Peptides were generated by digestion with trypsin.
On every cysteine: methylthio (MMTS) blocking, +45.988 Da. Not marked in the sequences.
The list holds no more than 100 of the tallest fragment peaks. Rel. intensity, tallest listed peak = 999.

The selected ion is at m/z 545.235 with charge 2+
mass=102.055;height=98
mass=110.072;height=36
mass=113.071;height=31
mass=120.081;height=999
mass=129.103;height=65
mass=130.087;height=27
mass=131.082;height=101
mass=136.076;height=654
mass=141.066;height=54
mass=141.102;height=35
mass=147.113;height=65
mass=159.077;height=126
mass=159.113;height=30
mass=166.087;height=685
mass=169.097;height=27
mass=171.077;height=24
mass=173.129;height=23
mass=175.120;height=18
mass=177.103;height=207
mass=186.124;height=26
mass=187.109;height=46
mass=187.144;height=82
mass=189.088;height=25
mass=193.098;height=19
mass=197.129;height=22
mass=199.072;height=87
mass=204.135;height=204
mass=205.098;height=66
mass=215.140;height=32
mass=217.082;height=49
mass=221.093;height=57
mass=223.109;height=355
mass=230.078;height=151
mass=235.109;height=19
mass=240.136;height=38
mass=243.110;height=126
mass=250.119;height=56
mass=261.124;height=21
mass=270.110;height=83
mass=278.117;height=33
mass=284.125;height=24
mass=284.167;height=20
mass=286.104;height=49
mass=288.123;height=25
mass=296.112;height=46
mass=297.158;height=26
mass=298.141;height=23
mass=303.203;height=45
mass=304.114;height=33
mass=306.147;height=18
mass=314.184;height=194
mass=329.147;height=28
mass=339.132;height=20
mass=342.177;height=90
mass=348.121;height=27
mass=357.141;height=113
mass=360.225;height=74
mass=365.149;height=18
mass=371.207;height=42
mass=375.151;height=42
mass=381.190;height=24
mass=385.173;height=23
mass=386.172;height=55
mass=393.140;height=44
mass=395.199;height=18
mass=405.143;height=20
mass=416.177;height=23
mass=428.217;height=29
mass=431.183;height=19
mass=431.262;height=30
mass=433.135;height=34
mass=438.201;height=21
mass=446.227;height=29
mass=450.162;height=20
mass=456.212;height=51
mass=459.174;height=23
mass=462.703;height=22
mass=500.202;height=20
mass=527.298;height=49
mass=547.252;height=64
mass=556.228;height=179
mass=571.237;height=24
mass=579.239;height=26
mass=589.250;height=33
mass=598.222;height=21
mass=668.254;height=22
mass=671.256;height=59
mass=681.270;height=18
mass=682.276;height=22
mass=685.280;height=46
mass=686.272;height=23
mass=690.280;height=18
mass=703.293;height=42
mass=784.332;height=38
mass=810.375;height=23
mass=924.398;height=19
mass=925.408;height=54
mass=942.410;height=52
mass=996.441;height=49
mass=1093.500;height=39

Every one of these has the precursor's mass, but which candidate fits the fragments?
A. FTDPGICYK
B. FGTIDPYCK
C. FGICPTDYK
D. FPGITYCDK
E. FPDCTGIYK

Option B, FGTIDPYCK. Ion matches (b and y): 3 for A, 9 for B, 3 for C, 2 for D and 2 for E.

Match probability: 90%
Peak identities: imm F = 120.08, y1-H2O = 129.10, y1-NH3 = 130.09, imm Y = 136.08, y1 = 147.11, a2 = 177.10, b2 = 205.10, y2 = 296.11, b3 = 306.15, y3 = 459.17, y8-H2O++ = 462.70, y4 = 556.23, y5 = 671.26, y6 = 784.33, y8-H2O = 924.40, y8 = 942.41